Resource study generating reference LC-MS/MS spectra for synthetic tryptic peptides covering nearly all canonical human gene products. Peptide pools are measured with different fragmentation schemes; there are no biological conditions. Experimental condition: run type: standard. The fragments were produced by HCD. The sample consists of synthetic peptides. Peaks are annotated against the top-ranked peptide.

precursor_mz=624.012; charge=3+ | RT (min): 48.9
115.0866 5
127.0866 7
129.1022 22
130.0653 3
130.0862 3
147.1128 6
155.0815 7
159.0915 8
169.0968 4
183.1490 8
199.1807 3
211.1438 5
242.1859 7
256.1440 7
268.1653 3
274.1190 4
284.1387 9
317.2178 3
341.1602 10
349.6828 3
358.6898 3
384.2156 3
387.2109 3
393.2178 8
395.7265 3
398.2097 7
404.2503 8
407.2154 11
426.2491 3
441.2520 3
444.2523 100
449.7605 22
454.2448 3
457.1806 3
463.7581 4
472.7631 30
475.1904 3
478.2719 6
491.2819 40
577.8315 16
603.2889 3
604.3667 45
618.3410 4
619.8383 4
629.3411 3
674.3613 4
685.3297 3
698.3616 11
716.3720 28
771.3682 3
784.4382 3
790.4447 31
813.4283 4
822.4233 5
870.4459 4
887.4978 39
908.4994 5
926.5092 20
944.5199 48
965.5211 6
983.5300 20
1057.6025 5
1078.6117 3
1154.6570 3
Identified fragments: internal GP-CO = 127.0866, y1-H2O = 129.1022, y1-NH3 = 130.0862, y1 = 147.1128, internal GP = 155.0815, Imm-W = 159.0915, internal PL-CO = 183.1490, internal PL = 211.1438, b2 = 242.1859, internal PW-CO = 256.1440, internal PLG = 268.1653, internal SW = 274.1190, internal PW = 284.1387, y3 = 317.2178, internal GPW = 341.1602, b7-H2O++ = 349.6828, b7++ = 358.6898, y7-NH3++ = 387.2109, y7++ = 395.7265, b8-H2O++ = 398.2097, y4 = 404.2503, b8++ = 407.2154, y8++ = 444.2523, internal LGPW = 454.2448, b9++ = 463.7581, y9++ = 472.7631, y5 = 491.2819, y11++ = 577.8315, y6 = 604.3667, p-NH3+++ = 618.3410, b6 = 629.3411, b7-H2O = 698.3616, b7 = 716.3720, y7 = 790.4447, b8 = 813.4283, y8 = 887.4978, b9-H2O = 908.4994, b9 = 926.5092, y9 = 944.5199, b10-H2O = 965.5211, b10 = 983.5300, y10 = 1057.6025, y11 = 1154.6570
Peptide matches: {"LKSWGGSPLGPWLSSGLK": "99%"}
Formula: C88H136N22O23
Monoisotopic mass: 1869.0149 Da
Neutral mass: 1869.014 Da